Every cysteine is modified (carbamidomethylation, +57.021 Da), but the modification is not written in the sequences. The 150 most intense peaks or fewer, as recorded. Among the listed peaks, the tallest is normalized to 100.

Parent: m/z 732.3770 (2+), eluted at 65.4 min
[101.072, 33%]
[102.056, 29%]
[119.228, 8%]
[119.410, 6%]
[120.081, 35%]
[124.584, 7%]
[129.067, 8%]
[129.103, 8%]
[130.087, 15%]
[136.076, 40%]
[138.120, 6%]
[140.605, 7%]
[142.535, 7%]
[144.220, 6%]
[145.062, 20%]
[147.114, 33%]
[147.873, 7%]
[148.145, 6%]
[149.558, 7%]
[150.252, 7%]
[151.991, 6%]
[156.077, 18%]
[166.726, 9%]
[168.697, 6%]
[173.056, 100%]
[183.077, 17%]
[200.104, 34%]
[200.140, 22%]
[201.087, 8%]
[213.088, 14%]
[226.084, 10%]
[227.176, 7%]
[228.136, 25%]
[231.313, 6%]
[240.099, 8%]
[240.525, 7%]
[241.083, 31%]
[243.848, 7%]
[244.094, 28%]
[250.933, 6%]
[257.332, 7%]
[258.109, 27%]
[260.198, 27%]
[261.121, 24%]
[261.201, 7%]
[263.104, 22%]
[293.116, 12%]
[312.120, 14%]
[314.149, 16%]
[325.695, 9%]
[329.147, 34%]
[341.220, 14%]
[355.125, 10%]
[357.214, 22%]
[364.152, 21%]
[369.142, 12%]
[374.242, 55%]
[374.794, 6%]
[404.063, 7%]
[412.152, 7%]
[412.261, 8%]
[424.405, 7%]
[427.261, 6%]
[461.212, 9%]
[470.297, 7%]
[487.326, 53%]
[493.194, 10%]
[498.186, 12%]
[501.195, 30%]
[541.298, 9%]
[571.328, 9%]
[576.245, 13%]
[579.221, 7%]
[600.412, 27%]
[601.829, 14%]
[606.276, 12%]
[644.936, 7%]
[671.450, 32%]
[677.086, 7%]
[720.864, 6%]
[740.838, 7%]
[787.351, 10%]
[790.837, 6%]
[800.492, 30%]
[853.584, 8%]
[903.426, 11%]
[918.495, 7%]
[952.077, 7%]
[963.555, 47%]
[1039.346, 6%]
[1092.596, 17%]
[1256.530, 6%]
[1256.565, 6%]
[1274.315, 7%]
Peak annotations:
ion	m/z
imm. Q	101.07
imm. E	102.06
y1-H2O	129.10
y1-NH3	130.09
imm. Y	136.08
a1	145.06
y1	147.11
b1	173.06
EA-H2O internal	183.08
AQ internal	200.10
LN-CO internal	200.14
EA internal	201.09
b2-H2O	226.08
LL internal	227.18
LN internal	228.14
QE-H2O internal	240.10
b2	244.09
QE internal	258.11
y2	260.20
y2 13C	261.20
EY internal	293.12
AQE internal	329.15
LLN internal	341.22
b3-NH3	355.13
y3-NH3	357.21
YEA internal	364.15
y3	374.24
ALLN internal	412.26
y4-NH3	470.30
y4	487.33
EYEA internal	493.19
b4	501.20
y5	600.41
y10-H2O++	601.83
y6	671.45
y7	800.49
y8	963.56
y9	1092.60
Candidate sequences:
- [Carbamyl]-Q[Deamidated]AQEYEALLNIK (confidence 99%)
Mods: carbamylation on the N-terminus and deamidation on Q1; Elemental formula: C64H102N16O23; Theoretical neutral mass: 1462.7304 Da; Share of listed intensity explained: 64%; Species: Homo sapiens

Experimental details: The origin of the sample is Homo sapiens. Conditions of this sample: clinical group: histologically normal; time: adult; material: liver; extract: basic reversed-phase peptide fractionation; method: basic reversed-phase fractionation, LTQ Orbitrap Velos; fraction: 02. Proteins were cut into peptides with trypsin. The technique used to fragment the peptides was HCD.